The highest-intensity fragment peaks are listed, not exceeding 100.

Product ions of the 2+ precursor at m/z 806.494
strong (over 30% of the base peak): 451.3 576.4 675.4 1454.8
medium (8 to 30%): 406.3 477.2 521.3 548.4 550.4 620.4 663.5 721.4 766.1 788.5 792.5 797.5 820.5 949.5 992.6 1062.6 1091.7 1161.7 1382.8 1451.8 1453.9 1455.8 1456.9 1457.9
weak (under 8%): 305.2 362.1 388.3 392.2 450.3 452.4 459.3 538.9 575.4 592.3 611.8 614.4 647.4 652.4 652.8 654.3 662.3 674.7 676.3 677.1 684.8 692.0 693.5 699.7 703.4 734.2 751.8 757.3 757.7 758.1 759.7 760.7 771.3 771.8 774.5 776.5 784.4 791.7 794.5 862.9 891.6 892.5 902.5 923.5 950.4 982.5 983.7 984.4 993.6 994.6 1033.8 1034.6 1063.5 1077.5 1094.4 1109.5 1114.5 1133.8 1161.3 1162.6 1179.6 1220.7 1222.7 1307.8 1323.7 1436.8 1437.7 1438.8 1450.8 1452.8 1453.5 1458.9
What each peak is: y1 +K[TMTpro] (451.3), y2 +V (550.4), y3 +L (663.5), y4 +E (792.5), y5 +V (891.6), y6 +T (992.6), y7 +V (1091.7), y8 +E (1220.7), b1 +[TMTpro]-S (392.2), b2 +E (521.3), b3 +V (620.4), b4 +T (721.4), b5 +V (820.5), b6 +E (949.5), b7 +L (1062.6), b8 +V (1161.7), y4-H2O (774.5), b4-H2O (703.4), precursor-H2O 2+ (797.5), y1 iso1 (452.4), y5 iso1 (892.5), b6 iso1 (950.4), y6 iso1 (993.6), b7 iso1 (1063.5), b8 iso1 (1162.6)
Call: [TMTpro]-SEVTVELVK[TMTpro] [99%]
Chemical formula: C60[13C]14H128N12[15N]4O22
Organism: Streptomyces formicae
Residues whose order the peaks leave open: none

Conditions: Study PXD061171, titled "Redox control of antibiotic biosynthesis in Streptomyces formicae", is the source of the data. The sample material stems from Streptomyces formicae. Conditions of this sample: material: whole-cell biomass; medium: SFM agar; time: 5 days growth. Digestion enzyme: trypsin. The fragmentation method was CID, and the measurements were made on Orbitrap Eclipse. The fragment scans are low resolution (about ±0.5 m/z).